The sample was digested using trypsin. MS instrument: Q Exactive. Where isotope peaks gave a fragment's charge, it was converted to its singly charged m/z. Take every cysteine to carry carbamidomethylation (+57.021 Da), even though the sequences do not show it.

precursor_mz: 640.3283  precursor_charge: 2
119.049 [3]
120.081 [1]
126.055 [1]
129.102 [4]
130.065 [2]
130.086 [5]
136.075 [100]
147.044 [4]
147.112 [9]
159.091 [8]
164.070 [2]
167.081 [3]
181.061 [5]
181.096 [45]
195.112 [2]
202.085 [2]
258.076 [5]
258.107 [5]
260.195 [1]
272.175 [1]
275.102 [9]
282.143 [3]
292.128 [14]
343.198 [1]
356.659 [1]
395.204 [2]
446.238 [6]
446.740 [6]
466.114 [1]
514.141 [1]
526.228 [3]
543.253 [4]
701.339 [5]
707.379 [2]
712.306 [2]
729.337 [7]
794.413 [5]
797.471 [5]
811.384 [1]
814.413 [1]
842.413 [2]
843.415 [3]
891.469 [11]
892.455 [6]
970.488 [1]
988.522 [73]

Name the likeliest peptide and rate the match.
YQPPSFNWIK
Probability: 99%

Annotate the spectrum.
120.081: Imm-F, 129.102: y1-H2O, 130.086: y1-NH3, 136.075: Imm-Y, 147.112: y1, 159.091: Imm-W, 195.112: int. PP, 260.195: y2, 275.102: b2-NH3, 282.143: int. PPS, 292.128: b2, 446.238: y7++, 446.740: y7++ 13C, 543.253: int. PPSFN, 707.379: y5, 729.337: int. PPSFNW, 794.413: y6, 891.469: y7, 988.522: y8